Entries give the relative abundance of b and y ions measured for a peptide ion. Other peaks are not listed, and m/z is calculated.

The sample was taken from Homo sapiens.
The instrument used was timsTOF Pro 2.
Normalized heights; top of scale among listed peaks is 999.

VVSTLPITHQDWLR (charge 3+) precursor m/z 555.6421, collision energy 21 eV
199.144 607 b2
387.224 209 b4
474.282 275 y3
500.308 225 b5
583.309 942 y9++
639.851 408 y10++
690.375 677 y11++
717.368 405 y5
733.891 999 y12++
783.425 512 y13++
955.474 354 y7
1165.611 319 y9

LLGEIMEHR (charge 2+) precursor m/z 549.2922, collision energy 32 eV
284.197 478 b3
413.239 438 b4
441.220 367 y3
572.261 466 y4
685.345 841 y5
814.388 656 y6
871.409 999 y7
984.493 312 y8

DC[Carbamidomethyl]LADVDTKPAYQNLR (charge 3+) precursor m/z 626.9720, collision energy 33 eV
276.065 397 b2
288.203 307 y2
389.149 441 b3
431.233 565 y7++
460.186 475 b4
530.305 314 y4
545.804 378 y9++
575.213 348 b5
652.852 655 y11++
693.368 112 y5
710.365 475 y12++
745.884 887 y13++
764.405 217 y6
802.426 453 y14++
861.458 999 y7
890.356 247 b8
989.553 344 y8
1090.600 415 y9
1419.723 299 y12

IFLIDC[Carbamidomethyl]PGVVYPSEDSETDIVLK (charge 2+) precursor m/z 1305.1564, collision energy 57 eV
261.160 474 b2
359.265 319 y3
374.244 999 b3
472.349 624 y4
487.328 258 b4
587.376 399 y5
688.424 891 y6
762.385 314 b6
817.467 385 y7
859.438 661 b7
904.499 460 y8
916.460 216 b8
1015.528 291 b9
1019.526 605 y9
1114.597 633 b10
1148.568 389 y10
1277.660 141 b11
1332.653 333 y12
1495.716 427 y13
1594.785 263 y14

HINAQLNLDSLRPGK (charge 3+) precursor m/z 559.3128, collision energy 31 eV
301.187 537 y3
365.193 549 b3
386.719 882 y7++
436.230 641 b4
452.754 635 b8++
553.783 55 b10++
564.289 370 b5
570.372 382 y5
657.404 567 y6
677.373 537 b6
772.431 999 y7
791.416 740 b7
885.515 703 y8
999.558 697 y9
1112.642 598 y10

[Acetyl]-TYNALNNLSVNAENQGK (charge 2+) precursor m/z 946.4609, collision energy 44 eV
646.315 156 y6
719.336 47 b6
833.379 130 b7
946.459 999 y9
946.463 488 b8
1246.606 98 b11

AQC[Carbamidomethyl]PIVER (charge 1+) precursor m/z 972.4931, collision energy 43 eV
403.230 999 y3
613.367 990 y5
669.339 547 b6
798.381 613 b7
901.456 311 y7

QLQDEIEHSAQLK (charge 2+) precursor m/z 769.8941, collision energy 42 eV
242.150 459 b2
370.208 577 b3
388.255 483 y3
459.293 553 y4
546.325 311 y5
614.278 315 b5
683.383 856 y6
727.362 250 b6
812.426 999 y7
856.405 381 b7
925.510 266 y8
1054.553 704 y9
1080.496 213 b9
1151.533 360 b10
1169.580 332 y10
1297.638 336 y11
1392.675 192 b12

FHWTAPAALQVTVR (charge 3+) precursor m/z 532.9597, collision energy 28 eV
274.187 888 y2
358.227 966 y6++
375.235 398 y3
471.214 411 b3
474.303 758 y4
477.790 477 y9++
498.259 999 b9++
602.362 561 y5
643.299 620 b5
715.446 555 y6
786.483 868 y7
811.389 555 b7
857.520 758 y8
882.426 411 b8

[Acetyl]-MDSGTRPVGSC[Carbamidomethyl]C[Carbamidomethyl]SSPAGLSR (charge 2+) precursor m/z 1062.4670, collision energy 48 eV
432.257 828 y4
534.186 999 b5
600.346 788 y6
687.378 536 y7
690.288 179 b6

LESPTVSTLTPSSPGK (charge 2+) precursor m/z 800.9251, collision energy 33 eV
243.134 531 b2
301.187 521 y3
330.166 411 b3
388.219 209 y4
528.266 432 b5
572.304 740 y6
627.335 372 b6
673.352 999 y7
714.367 429 b7
786.436 330 y8
815.415 308 b8
887.483 273 y9
928.499 262 b9
974.515 358 y10
1029.546 255 b10
1073.584 425 y11
1174.631 521 y12
1213.631 174 b12
1271.684 280 y13
1300.663 205 b13
1358.716 390 y14

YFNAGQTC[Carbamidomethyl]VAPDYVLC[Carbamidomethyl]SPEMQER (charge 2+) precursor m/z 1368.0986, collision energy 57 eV
563.261 999 y4
789.356 672 y6
876.388 878 y7
942.377 715 b8
1036.419 381 y8
1041.446 260 b9
1112.483 593 b10
1149.503 363 y9
1324.563 569 b12
1487.626 454 b13
1623.714 309 y13
1694.751 333 y14